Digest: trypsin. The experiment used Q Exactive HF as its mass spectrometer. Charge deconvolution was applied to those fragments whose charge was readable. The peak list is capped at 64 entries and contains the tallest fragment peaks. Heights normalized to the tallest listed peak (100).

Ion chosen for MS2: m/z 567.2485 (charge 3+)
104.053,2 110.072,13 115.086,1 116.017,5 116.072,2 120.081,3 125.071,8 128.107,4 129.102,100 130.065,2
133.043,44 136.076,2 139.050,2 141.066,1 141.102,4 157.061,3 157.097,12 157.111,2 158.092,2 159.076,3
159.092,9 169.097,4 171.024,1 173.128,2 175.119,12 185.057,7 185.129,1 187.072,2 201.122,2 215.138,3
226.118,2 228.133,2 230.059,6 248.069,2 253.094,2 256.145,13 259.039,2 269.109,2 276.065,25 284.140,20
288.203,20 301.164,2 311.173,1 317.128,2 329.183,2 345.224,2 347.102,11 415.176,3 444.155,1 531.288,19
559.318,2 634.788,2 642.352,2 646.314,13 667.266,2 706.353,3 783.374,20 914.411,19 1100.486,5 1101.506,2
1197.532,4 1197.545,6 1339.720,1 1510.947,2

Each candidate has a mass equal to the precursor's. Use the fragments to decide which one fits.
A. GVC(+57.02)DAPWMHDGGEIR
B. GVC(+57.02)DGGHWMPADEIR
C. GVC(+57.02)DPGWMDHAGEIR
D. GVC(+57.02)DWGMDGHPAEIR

GVC(+57.02)DAPWMHDGGEIR (A).

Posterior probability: 99%
Assigned peaks:
175.12: y1
288.20: y2
531.29: y5
646.31: y6
783.37: y7
914.41: y8
1100.49: y9
1197.55: y10
634.79: y11^2+
157.10: b2
317.13: b3
158.09: y1-NH3
129.10: a2
141.10: internal AP-CO
159.08: internal DA-CO
169.10: internal AP
187.07: internal DA
248.07: internal C(+57.02)D-CO
253.09: internal HD
256.15: internal PW-CO
276.07: internal C(+57.02)D
284.14: internal PW
347.10: internal C(+57.02)DA
444.16: internal C(+57.02)DAP
667.27: internal PWMHD
104.05: imm M
110.07: imm H
133.04: imm C(cam)
159.09: imm W